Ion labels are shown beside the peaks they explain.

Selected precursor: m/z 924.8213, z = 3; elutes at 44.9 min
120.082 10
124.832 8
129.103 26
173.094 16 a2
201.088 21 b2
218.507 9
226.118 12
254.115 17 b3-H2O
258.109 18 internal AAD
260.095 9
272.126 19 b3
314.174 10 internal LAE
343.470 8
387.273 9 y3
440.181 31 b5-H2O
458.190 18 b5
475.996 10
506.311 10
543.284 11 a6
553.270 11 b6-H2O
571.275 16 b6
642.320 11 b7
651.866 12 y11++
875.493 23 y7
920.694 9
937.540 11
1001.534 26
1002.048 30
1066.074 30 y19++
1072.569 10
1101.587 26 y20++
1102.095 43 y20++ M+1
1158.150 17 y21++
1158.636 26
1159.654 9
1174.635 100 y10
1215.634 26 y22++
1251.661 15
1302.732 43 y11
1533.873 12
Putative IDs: {"EAAADLAEGADILMVKPAMPYLDVLR": 0.90}
Mods: none | Calculated monoisotopic mass: 2771.4238 Da | Bond coverage: 10 of 25 | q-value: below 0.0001 | From protein: Delta-aminolevulinic acid dehydratase (C3Y92_18180, A0A4P6HUA9) | Measured neutral mass: 2771.442 Da | Order not shown by the fragments: E1-A2, E8-V15, P17-M19, P20-D23, V24-R26

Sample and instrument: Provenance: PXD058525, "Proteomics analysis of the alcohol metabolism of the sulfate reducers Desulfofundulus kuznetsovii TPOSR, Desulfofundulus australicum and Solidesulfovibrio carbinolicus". Conditions of this sample: material: cells; genotype: wild type; treatment: electron donor: ethanol; dose: 20 mM; medium: sulfate basal medium with cobalt and vitamin B12; time: mid-exponential phase. Protease used: trypsin. Mass spectrometer: Orbitrap Exploris 480. Fragmentation method: HCD.